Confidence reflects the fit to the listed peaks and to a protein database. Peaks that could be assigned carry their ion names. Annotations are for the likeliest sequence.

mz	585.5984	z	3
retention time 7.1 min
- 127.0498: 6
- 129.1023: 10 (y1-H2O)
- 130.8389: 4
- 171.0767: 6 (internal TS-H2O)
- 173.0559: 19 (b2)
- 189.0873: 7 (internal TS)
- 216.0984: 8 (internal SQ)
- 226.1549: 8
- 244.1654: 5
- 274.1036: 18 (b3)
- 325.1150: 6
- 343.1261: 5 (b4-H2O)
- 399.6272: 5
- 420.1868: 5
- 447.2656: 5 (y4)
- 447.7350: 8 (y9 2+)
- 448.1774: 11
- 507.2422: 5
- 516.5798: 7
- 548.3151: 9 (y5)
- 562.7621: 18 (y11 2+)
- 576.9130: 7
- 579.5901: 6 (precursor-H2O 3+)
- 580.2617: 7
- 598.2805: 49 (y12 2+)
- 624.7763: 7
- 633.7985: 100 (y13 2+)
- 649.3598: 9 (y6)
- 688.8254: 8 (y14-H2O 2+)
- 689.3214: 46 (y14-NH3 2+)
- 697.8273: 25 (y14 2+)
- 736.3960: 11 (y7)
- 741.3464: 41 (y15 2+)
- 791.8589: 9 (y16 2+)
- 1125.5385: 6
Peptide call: GDTSQAADDSASTTGSRK (secure)
Formula: C66H111N23O33
Calculated mass: 1753.7715 Da
Mass error: +1.1 ppm
Backbone bonds with an ion: 11 of 17
Protein: Zinc finger and BTB domain-containing protein 1 (ZBTB1, Q9Y2K1)
Location: 286-303
Organism: Homo sapiens
Observed mass: 1753.773 Da
Order not shown by the fragments: G1-D2, S10-A11, G15-K18

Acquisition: The sample derives from Homo sapiens. Sample details: strain: U2OS; treatment: hydroxyurea; time: 2 h; extract: His10-SUMO-2 conjugate purification (denaturing). Proteolytic enzyme: trypsin. Fragment ions were generated by HCD.